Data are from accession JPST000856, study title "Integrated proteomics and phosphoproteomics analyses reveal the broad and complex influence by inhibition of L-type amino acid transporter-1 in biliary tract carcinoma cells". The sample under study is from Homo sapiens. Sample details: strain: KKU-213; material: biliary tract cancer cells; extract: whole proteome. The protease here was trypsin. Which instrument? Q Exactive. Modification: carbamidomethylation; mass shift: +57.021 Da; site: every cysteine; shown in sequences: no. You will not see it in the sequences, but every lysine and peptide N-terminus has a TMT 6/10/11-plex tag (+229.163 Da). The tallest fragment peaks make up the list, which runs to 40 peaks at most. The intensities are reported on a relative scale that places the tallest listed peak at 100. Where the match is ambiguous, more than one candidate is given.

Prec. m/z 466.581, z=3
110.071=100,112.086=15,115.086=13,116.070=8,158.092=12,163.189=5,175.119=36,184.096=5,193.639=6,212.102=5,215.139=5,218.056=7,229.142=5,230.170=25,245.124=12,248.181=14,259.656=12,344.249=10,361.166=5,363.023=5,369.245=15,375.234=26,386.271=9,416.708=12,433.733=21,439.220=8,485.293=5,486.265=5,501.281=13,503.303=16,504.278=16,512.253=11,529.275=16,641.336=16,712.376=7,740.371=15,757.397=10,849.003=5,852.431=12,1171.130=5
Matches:
* RCPNHELSR 0.99
Modified residues: only the fixed ones | Chemical formula: C54[13C]4H97N20[15N]O17S | Calculated monoisotopic mass: 1396.7197 Da | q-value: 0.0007 | From protein: Tumor protein 63 (TP63, Q9H3D4) | Species: Homo sapiens | Neutral mass: 1396.721 Da | Residues the ladder does not order: P3-N4, L7-S8
Peak assignments: Imm-H (110.071); Imm-R-NH3 (112.086); y1-NH3 (158.092); y1 (175.119); b1 2+ (193.639); int. PN (212.102); intact tag (230.170); y2-NH3 (245.124); y3 (375.234); b1 (386.271); b5-NH3 2+ (439.220); y4-H2O (486.265); y4 (504.278); b6 2+ (512.253); b2-NH3 (529.275); y5 (641.336); b4-NH3 (740.371); b4 (757.397); y7 (852.431)